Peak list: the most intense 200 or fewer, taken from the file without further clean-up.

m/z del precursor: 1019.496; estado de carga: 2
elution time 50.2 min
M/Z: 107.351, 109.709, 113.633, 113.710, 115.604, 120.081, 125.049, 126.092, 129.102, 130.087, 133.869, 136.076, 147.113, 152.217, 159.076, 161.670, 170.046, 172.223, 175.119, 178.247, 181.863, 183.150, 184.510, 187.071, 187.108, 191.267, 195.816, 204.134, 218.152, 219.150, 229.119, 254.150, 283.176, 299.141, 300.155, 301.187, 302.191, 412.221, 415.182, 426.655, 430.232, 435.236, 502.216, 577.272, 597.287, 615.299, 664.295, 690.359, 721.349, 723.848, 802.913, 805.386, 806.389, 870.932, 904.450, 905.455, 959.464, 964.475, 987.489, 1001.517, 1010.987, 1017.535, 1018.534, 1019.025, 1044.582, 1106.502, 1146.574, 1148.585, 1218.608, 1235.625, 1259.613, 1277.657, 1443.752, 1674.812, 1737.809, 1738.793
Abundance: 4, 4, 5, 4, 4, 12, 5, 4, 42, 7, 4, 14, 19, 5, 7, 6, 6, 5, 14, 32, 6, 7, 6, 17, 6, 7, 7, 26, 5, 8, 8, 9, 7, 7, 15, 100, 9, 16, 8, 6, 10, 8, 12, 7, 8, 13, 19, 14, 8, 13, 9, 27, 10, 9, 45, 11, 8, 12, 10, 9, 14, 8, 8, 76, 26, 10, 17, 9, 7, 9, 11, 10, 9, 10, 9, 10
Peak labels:
129.102  y1-H2O
130.087  y1-NH3
136.076  imm(Y)
147.113  y1
159.076  a2
187.071  b2
187.108  y2-NH3
204.134  y2
283.176  y3-H2O
300.155  b3
301.187  y3
302.191  y3 isotope
412.221  y4-H2O
415.182  b4
430.232  y4
502.216  b5
597.287  b6-H2O
615.299  b6
721.349  y7
964.475  y9
987.489  precursor-CH4SO^2+
1010.987  precursor-NH3^2+
1148.585  y11
1259.613  y12-NH3
1737.809  b16
Rank 1: DALDSIM(+15.99)QAIKDAGYEPGK
Match confidence: 99%
Elemental formula: C87H140N22O32S
Theoretical neutral mass: 2036.9725 Da
Matched intensity: 41%
Bonds covered: 12 of 18
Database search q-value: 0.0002
Source protein: Enolase (eno, A0A2A6EF08)
Location: 216-234
Species: Prevotella intermedia

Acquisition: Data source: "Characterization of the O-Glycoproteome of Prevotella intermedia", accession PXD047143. Species sampled: Prevotella intermedia ATCC 25611 = DSM 20706. Experimental condition: strain: ATCC 25611. Proteolytic enzyme: trypsin. MS/MS acquired on Orbitrap Fusion Lumos.